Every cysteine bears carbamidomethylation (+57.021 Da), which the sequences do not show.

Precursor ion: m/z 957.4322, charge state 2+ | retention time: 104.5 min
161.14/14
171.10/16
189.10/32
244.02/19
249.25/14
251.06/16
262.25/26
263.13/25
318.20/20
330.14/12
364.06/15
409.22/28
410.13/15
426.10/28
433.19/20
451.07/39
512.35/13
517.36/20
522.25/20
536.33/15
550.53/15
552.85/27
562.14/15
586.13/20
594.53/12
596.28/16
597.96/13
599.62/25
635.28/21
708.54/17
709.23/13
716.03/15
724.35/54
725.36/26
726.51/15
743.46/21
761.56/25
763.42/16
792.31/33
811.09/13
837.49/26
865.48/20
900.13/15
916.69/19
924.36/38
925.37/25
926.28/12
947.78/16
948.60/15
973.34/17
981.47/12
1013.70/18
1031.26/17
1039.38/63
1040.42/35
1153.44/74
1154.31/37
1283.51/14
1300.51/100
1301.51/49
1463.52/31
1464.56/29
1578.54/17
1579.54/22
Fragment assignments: 262.25 y2 +SR, 409.22 y3 +F, 522.25 y4 +I, 724.35 y6 +SD, 837.49 y7 +L, 924.36 y8 +S, 1039.38 y9 +D, 1153.44 y10 +N, 1300.51 y11 +F, 1463.52 y12 +Y, 1578.54 y13 +D, 189.10 b2 +ST, 451.07 b4 +FD, 244.02 y2-H2O, 1283.51 y11-NH3, 171.10 b2-H2O, 318.20 b3-H2O, 433.19 b4-H2O, 596.28 b5-H2O, 973.34 b8-NH3, 161.14 a2, 586.13 a5, 725.36 y6 isotope, 925.37 y8 isotope, 1040.42 y9 isotope, 1154.31 y10 isotope, 1301.51 y11 isotope, 1464.56 y12 isotope
Interpretation: STFDYFNDSLSDIFSR, 99%
Modifications: none; Monoisotopic mass: 1912.8479 Da; Error: +1.0 ppm; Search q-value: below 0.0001; Residues whose order the peaks leave open: S1-T2, S11-D12, S15-R16

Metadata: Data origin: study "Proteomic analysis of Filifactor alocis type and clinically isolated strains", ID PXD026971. Source species: Filifactor alocis. The study compares the whole proteomes of a Filifactor alocis reference strain and nine clinical oral isolates by label-free quantification, in triplicate cultures per strain. Strains carrying the RTX toxin gene ftxA are compared with strains lacking it. Sample conditions: material: cells; medium: fastidious anaerobe agar; time: 3 days; extract: tryptic digest (PreOmics iST). Proteins were digested with trypsin. Instrument: Orbitrap Fusion; fragmentation: HCD. Expect fragment mass errors of up to 0.5 m/z.